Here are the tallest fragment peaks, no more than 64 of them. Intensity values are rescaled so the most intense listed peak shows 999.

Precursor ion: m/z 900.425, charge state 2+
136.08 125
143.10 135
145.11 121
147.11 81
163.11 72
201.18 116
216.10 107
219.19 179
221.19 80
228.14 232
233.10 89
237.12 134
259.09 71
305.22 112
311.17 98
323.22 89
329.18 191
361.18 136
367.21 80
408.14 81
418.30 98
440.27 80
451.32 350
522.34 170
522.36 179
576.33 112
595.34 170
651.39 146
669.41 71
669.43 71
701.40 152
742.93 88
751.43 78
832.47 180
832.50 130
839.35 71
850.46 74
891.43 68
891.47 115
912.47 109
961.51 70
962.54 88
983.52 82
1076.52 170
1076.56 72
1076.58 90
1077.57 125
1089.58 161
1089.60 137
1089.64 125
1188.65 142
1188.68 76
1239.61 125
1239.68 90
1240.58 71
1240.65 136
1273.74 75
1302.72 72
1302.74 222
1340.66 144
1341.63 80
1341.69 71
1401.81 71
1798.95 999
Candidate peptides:
1) INTMTYDEYFAK[+304.2054] - near certain, 99%
Chemical formula: C75[13C]7H122N17[15N]O25S
Theoretical neutral mass: 1798.8754 Da
Explained intensity: 25%
Protein: ATP synthase subunit d, mitochondrial (Ahy_A09g041504, A0A444XT34)
Position in protein: 138-149
Organism: Arachis hypogaea
What each peak is:
* 136.08 = immonium Y
* 228.14 = b(2)
* 305.22 = intact tag
* 311.17 = b(3)-H2O
* 329.18 = b(3)
* 408.14 = YDE internal
* 451.32 = y(1)
* 522.36 = y(2)
* 669.43 = y(3)
* 832.50 = y(4)
* 839.35 = b(7)
* 891.43 = prec-H2O^2
* 961.51 = y(5)
* 1076.56 = y(6)
* 1239.61 = y(7)
* 1340.66 = y(8)

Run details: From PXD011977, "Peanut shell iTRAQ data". Sample from Arachis hypogaea. Recorded for this sample: run type: fraction series; material: shell; extract: high-pH reversed-phase peptide fraction; itraq channels: mixed treatment conditions. Enzyme used for proteolysis: trypsin. Acquired on TripleTOF 5600.